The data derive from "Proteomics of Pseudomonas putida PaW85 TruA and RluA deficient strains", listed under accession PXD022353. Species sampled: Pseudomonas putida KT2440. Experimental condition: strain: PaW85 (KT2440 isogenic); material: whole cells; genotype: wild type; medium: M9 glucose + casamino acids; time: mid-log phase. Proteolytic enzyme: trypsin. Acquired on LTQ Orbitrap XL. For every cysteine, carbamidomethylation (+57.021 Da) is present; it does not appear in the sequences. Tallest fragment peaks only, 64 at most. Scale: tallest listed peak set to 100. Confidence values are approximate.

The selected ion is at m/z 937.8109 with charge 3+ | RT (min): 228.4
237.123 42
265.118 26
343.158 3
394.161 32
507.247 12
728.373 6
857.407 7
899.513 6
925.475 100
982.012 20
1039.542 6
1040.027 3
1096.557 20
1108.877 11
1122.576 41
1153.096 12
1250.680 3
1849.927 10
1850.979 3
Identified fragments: a2 = 237.123 | b2 = 265.118 | b3 = 394.161 | b4 = 507.247 | y17++ = 925.475 | y18++ = 982.012 | y19++ = 1039.542 | y20++ = 1096.557 | y10 = 1122.576 | y21++ = 1153.096 | y11 = 1250.680 | y17 = 1849.927
ID: TYELLNDIPGVSCVKPMGALYAFPR, highly likely
Formula: C128H199N31O36S2
Calculated monoisotopic mass: 2810.4135 Da
Intensity explained: 89%
Backbone bonds with an ion: 9 of 24
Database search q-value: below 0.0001
Protein: Glutamate-pyruvate aminotransferase AlaA (alaA, Q88LQ7)
Species: Pseudomonas putida
Measured neutral mass: 2810.411 Da